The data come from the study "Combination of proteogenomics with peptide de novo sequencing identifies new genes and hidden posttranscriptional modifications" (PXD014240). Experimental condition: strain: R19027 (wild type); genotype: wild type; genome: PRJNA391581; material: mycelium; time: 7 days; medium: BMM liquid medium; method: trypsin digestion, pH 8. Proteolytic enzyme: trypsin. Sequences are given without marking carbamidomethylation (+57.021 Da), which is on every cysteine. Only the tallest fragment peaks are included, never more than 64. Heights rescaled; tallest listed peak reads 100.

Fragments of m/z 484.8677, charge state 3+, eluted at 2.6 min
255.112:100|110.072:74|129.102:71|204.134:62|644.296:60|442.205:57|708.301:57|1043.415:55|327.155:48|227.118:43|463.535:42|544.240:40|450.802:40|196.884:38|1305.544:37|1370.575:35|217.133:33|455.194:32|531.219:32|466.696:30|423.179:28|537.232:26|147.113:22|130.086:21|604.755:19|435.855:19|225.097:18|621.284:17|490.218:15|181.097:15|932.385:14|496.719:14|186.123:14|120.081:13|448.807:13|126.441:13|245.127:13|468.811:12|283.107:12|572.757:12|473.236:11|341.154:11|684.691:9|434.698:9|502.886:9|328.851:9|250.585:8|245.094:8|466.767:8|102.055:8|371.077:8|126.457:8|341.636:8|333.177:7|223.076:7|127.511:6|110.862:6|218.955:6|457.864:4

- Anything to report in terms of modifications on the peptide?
  Yes, it is modified: oxidation on M1 and oxidation on M10.

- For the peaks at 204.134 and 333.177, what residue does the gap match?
  Peak-to-peak difference 129.043; matches glutamate (E), residue mass 129.043.

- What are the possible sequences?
  M(+15.99)PFESHGNGM(+15.99)EGK 0.99

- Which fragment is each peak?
  imm. E at 102.055; imm. H at 110.072; imm. F at 120.081; y1-H2O at 129.102; y1-NH3 at 130.086; y1 at 147.113; b2-CH4SO at 181.097; y2-H2O at 186.123; y2 at 204.134; b2 at 245.094; y3 at 333.177; y8^2+ at 423.179; y9-CH4SO^2+ at 434.698; y12^3+ at 435.855; prec-CH4SO^3+ at 463.535; y9^2+ at 466.696; y5-CH4SO at 473.236; y10^2+ at 531.219; y5 at 537.232; b5-CH4SO at 544.240; y11-CH4SO^2+ at 572.757; y11^2+ at 604.755; y7-CH4SO at 644.296; y7 at 708.301; y9 at 932.385; y10-H2O at 1043.415; y12 at 1305.544